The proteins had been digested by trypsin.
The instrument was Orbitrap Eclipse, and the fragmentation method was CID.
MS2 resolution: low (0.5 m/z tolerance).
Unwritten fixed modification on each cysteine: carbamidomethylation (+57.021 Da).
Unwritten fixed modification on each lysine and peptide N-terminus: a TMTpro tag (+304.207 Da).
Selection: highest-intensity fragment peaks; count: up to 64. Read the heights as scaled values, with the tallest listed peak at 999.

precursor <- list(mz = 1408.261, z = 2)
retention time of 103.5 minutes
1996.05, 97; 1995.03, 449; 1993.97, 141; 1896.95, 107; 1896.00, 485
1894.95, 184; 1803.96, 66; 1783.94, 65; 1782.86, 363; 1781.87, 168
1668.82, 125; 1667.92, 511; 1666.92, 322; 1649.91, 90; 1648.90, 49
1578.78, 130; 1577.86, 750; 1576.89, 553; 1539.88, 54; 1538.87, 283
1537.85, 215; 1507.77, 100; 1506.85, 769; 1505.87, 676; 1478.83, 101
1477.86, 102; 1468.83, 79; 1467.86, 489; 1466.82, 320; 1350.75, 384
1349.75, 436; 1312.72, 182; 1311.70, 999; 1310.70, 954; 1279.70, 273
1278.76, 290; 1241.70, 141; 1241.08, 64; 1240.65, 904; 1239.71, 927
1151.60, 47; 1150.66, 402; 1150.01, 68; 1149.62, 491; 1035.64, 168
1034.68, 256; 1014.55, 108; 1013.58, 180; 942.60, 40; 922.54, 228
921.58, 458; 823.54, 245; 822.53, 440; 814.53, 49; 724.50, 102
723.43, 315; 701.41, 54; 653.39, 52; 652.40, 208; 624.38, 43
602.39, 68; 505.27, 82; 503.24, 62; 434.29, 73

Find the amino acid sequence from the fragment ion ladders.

The uncharged mass of the precursor at m/z 1408.261 (2+) is 2814.507 Da.

y ions, from the C-terminus, starting at water plus a proton (19.018):
y ion 503.24: +484.22 = a gap that this step does not resolve
y ion 602.39: +99.15 = V
y ion 701.41: +99.02 = V
y ion 814.53: +113.12 = L/I
y ion 942.60: +128.07 = Q
y ion 1013.58: +70.98 = A
y ion 1239.71: +226.13 = perhaps E + P, or L/I + L/I (order unknown)
y ion 1310.70: +70.99 = A
y ion 1466.82: +156.12 = perhaps R, or G + V (order unknown)
y ion 1537.85: +71.03 = A
y ion 1666.92: +129.07 = E
y ion 1781.87: +114.95 = D
y ion 1894.95: +113.08 = L/I
y ion 1993.97: +99.02 = V
What remains between the final y ion and the whole peptide (MH+)? 821.54 = a gap that this step does not resolve

b series (read from the N-terminus; start 1.007, a proton):
b1 434.29: +433.28 = E with the terminal +304.21
b2 505.27: +70.98 = A
b3 652.40: +147.13 = F
b4 723.43: +71.03 = A
b5 822.53: +99.10 = V
b6 921.58: +99.05 = V
b7 1034.68: +113.10 = L/I
b8 1149.62: +114.94 = D
b9 1278.76: +129.14 = E
b10 1349.75: +70.99 = A
b ion 1505.87: +156.12 = perhaps R, or G + V (order unknown)
b ion 1576.89: +71.02 = A

Sequence with mass gaps: EAFAVVLDEA[156.12]A[226.13]AQLVV[484.22]. Each L may be isoleucine.

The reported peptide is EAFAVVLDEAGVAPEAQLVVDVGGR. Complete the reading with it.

Gap 156.12 -> GV (156.090)
Gap 226.13 -> PE (226.095)
Gap 484.22 -> DVGGR (484.239)
Peptide mass: 2814.509 Da (calculated).

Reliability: 99%
Peak annotations:
434.29 → b1
503.24 → y5
505.27 → b2
602.39 → y6
624.38 → a3
652.40 → b3
653.39 → b3 M+1
701.41 → y7
723.43 → b4
724.50 → b4 M+1
814.53 → y8
822.53 → b5
823.54 → b5 M+1
921.58 → b6
922.54 → b6 M+1
942.60 → y9
1013.58 → y10
1014.55 → y10 M+1
1034.68 → b7
1035.64 → b7 M+1
1149.62 → b8
1239.71 → y12
1240.65 → y12 M+1
1278.76 → b9
1279.70 → b9 M+1
1310.70 → y13
1349.75 → b10
1350.75 → b10 M+1
1466.82 → y15
1477.86 → a12
1505.87 → b12
1506.85 → b12 M+1
1537.85 → y16
1576.89 → b13
1648.90 → y17-H2O
1649.91 → y17-NH3
1666.92 → y17
1781.87 → y18
1894.95 → y19
1993.97 → y20